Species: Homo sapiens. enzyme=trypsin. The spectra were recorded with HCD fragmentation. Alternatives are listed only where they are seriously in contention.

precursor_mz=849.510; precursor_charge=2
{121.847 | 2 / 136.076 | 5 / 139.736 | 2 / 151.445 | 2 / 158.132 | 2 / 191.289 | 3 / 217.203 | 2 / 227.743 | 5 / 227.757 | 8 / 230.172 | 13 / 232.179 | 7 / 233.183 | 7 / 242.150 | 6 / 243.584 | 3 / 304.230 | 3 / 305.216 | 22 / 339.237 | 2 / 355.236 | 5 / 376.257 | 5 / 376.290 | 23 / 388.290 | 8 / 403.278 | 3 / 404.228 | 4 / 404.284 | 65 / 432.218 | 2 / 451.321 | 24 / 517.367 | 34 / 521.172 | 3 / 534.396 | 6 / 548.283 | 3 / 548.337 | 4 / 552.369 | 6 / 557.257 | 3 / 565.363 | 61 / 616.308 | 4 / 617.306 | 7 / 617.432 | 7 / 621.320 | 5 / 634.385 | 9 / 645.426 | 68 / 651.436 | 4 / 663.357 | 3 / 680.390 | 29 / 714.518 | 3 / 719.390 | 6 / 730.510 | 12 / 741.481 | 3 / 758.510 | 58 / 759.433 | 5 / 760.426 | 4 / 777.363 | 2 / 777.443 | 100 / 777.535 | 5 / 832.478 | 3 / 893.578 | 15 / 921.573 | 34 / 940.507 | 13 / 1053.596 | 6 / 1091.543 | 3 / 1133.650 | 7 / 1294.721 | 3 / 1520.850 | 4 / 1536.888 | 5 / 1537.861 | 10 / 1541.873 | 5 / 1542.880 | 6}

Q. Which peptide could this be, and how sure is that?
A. [TMTpro]-VLQLYPN[Deamidated]NK[TMTpro], probability 99%

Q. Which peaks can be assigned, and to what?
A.
immonium Y 136.08
int LQ 242.15
cleaved tag 305.22
int LQL 355.24
a1 376.29
b1 404.28
y1 451.32
b2 517.37
y2-NH3 548.34
y2 565.36
a3 617.43
b3 645.43
y3-NH3 663.36
y3 680.39
a4 730.51
b4-NH3 741.48
b4 758.51
y4-H2O 759.43
y4 777.44
a5 893.58
b5 921.57
y5 940.51
y6 1053.60
b7 1133.65

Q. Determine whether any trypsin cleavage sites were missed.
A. No.

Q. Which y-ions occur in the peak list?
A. y1, y2, y3, y4, y5 and y6.

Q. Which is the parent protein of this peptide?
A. Peptidyl-prolyl cis-trans isomerase FKBP4 (FKBP4, Q02790), residues 379 to 387.